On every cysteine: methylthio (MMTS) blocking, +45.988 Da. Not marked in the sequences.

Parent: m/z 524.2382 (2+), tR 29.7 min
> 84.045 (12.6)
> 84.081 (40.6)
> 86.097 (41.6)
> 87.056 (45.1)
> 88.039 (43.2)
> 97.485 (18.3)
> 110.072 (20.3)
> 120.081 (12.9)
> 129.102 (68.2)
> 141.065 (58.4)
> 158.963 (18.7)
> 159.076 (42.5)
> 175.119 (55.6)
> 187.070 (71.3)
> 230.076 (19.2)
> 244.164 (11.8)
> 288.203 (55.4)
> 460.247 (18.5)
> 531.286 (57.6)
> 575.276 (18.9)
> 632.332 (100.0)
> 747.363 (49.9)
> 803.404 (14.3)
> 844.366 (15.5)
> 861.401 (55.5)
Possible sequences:
1. ADNDTNEIR: secure, 99%
Calculated mass: 1046.4629 Da | Matched intensity: 67% | Backbone bonds with an ion: 6 of 8 | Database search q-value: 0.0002 | Protein: Negative regulator of sporulation MDS3 (MDS3, P53094) | Residues: 136-144 | Species: Saccharomyces cerevisiae | Precursor neutral mass: 1046.462 Da | Residues whose order the peaks leave open: A1-D2, N6-E7
Peak labels:
84.045,imm E-H2O
86.097,imm L/I
87.056,imm N
88.039,imm D
159.076,a2+
175.119,y1+
187.070,b2+
230.076,DN internal
288.203,y2+
531.286,y4+
632.332,y5+
747.363,y6+
861.401,y7+

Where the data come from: The sample derives from Saccharomyces cerevisiae. Sample conditions: material: whole cell lysate, affinity pulldown eluate; medium: YPD; time: mid-exponential phase. The proteins underwent trypsin digestion. Instrument: Q Exactive.